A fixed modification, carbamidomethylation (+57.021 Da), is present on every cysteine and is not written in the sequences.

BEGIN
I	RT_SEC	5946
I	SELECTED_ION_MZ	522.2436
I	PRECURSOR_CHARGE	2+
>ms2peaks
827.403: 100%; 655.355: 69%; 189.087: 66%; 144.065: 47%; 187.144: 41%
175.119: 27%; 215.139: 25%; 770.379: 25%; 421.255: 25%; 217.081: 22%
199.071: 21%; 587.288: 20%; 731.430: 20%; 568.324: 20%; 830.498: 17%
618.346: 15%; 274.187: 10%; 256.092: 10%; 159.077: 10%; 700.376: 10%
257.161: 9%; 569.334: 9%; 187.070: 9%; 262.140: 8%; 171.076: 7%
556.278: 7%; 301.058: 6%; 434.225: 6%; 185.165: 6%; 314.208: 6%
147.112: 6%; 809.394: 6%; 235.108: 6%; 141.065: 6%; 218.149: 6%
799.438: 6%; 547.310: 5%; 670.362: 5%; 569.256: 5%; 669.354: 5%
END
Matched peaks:
internal TG-H2O	141.065
internal TG	159.077
y1	175.119
a2	189.087
b2-H2O	199.071
b2	217.081
internal SF	235.108
b3-H2O	256.092
y2-NH3	257.161
y2	274.187
y3	421.255
y4	568.324
y5	655.355
y6	770.379
y7-H2O	809.394
y7	827.403
Possible peptides:
* DTGDSFFVR | firm, 99%
Mods: none
Molecular formula: C46H66N12O16
Precursor mass error: +0.6 ppm
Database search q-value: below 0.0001
Taxon: Bdellovibrio bacteriovorus
Neutral mass: 1042.473 Da
Apparently also in the isolation window: VDAPDAVVVIGSGPNR [z=3] - b6 569.256, y6 587.288, y7 700.376, y8 799.438

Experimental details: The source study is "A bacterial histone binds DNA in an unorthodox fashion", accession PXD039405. Conditions of this sample: organism: Bdellovibrio bacteriovorus; material: cells; extract: whole cell extract; method: Q Exactive, HCD, 120 min gradient. Enzyme used for proteolysis: trypsin. Fragmented using HCD.